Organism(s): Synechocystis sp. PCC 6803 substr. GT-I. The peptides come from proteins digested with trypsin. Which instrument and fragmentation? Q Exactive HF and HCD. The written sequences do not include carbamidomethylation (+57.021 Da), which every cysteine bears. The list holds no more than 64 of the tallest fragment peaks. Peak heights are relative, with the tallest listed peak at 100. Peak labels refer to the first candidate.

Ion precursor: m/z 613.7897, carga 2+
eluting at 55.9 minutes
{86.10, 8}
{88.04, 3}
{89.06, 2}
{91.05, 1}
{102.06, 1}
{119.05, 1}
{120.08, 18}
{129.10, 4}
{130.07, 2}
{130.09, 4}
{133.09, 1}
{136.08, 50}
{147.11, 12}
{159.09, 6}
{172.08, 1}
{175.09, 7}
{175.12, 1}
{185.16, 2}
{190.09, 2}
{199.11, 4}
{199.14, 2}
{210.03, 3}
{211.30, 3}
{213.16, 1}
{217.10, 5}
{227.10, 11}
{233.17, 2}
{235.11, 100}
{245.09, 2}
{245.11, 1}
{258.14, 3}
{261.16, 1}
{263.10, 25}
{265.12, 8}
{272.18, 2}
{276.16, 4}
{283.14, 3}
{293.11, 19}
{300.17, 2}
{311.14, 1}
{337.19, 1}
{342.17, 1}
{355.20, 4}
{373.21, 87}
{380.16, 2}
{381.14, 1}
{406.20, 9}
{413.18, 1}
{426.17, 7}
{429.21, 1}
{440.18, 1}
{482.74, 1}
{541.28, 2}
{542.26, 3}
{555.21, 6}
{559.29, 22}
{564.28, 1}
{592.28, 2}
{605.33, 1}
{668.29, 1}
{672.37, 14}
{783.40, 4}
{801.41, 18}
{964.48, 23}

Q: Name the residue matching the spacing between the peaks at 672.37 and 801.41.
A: A gap of 129.04 fits glutamate (E), residue mass 129.04.

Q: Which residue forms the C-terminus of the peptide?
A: That is lysine (K).

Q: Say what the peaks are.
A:
147.11  y1 +K
276.16  y2 +E
373.21  y3 +P
559.29  y4 +W
672.37  y5 +L
801.41  y6 +E
964.48  y7 +Y
482.74  y7(2+)
263.10  b2 +DF
426.17  b3 +Y
555.21  b4 +E
668.29  b5 +L
129.10  y1-H2O
130.09  y1-NH3
258.14  y2-H2O
355.20  y3-H2O
541.28  y4-H2O
542.26  y4-NH3
783.40  y6-H2O
245.09  b2-H2O
88.04  a1
235.11  a2
199.11  internal PE-CO
227.10  internal PE
265.12  internal YE-CO
272.18  internal LW-CO
283.14  internal FY-CO
293.11  internal YE
300.17  internal LW
311.14  internal FY
406.20  internal YEL
413.18  internal WPE
429.21  internal ELW
440.18  internal FYE
592.28  internal YELW
86.10  Imm-L/I
102.06  Imm-E
120.08  Imm-F
136.08  Imm-Y
159.09  Imm-W

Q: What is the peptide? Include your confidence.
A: DFYELWPEK [99%]

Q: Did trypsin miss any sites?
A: Zero missed sites.

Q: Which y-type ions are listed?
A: y1, y2, y3, y4, y5, y6 and y7.

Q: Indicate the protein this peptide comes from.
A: Glycogen phosphorylase (glgP, P73511), residues 469 to 477.